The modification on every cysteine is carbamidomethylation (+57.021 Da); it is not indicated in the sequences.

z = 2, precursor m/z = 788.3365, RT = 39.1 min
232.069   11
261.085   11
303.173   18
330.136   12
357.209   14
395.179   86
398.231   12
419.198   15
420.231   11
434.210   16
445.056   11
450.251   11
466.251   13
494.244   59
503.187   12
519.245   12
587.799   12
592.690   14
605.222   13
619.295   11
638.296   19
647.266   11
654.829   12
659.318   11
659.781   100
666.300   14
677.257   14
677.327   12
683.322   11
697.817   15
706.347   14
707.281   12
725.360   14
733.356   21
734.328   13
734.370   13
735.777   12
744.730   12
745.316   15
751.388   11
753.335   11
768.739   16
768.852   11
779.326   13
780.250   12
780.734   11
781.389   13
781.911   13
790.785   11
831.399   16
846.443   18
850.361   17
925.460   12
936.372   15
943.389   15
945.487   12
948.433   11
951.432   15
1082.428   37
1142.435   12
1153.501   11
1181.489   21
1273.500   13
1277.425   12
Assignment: AWHVGDFEDTDQR (0.99)
Modified residues: none; Chemical formula: C68H94N20O24; Calculated monoisotopic mass: 1574.6750 Da; Error: -10.5 ppm; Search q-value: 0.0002; Neutral mass: 1574.658 Da; Peptide ends: one end was not made by the enzyme; Order taken from the database: A1-W2, G5-D6, F7-D9, T10-D11, Q12-R13
Ions assigned: 303.17 (y_2); 395.18 (b_3); 466.25 (a_4); 494.24 (b_4); 519.25 (y_4); 638.30 (a_6); 659.78 (y_11(2+)); 666.30 (b_6); 745.32 (y_6-18); 779.33 (precursor-18(2+)); 1082.43 (y_9); 1181.49 (y_10); 1273.50 (b_11)

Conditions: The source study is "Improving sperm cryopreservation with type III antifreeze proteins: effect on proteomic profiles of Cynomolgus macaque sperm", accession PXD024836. Recorded for this sample: organism: Macaca fascicularis; material: sperm. Digestion: trypsin. These spectra were measured on timsTOF Pro.